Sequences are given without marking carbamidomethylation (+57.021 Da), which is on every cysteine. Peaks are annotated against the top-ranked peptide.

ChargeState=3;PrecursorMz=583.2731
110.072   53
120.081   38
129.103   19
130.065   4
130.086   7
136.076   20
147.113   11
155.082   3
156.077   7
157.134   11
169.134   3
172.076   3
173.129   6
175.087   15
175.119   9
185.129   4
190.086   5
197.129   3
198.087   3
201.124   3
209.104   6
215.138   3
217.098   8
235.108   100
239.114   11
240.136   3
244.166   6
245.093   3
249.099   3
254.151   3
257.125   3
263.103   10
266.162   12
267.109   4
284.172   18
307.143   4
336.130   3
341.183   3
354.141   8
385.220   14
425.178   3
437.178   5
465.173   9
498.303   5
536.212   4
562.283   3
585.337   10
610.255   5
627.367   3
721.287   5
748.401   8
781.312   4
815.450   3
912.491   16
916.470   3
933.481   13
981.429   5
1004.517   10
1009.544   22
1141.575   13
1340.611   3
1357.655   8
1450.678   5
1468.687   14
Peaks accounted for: Imm-H = 110.072; Imm-F = 120.081; y1-H2O+ = 129.103; y1-NH3+ = 130.086; Imm-Y = 136.076; y1+ = 147.113; internal SI-CO = 173.129; internal IT-H2O = 197.129; internal SI = 201.124; internal HA = 209.104; internal IT = 215.138; a2+ = 235.108; internal TH = 239.114; b2-H2O+ = 245.093; internal EH-H2O = 249.099; internal AGQ = 257.125; b2+ = 263.103; y2-H2O+ = 266.162; internal EH = 267.109; y2+ = 284.172; internal SEH-H2O = 336.130; internal SEH = 354.141; y3+ = 385.220; internal SEHA = 425.178; y4+ = 498.303; y10-H2O++ = 562.283; y5+ = 585.337; y6+ = 748.401; y8+ = 933.481; y9+ = 1004.517; y10+ = 1141.575; y12+ = 1357.655; y13-NH3+ = 1468.687
Putative peptide: DFQSEHAGQYSITHK
Chance of being right: 99%
Close rivals: nothing close
Modified residues: none
Monoisotopic mass: 1746.7962 Da
Residues the ladder does not order: D1-F2, S4-E5, G8-Q9

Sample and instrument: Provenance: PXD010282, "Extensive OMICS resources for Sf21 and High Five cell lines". Organisms in this study: Spodoptera frugiperda and Trichoplusia ni. Experimental condition: strain: Sf21; material: cells; extract: tryptic peptides, high pH reversed-phase prefractionated; method: MaxQuant Andromeda peak list, HCD FTMS. Peptides were generated by digestion with trypsin. Fragment m/z values are singly charged equivalents where a charge could be assigned, and as recorded otherwise.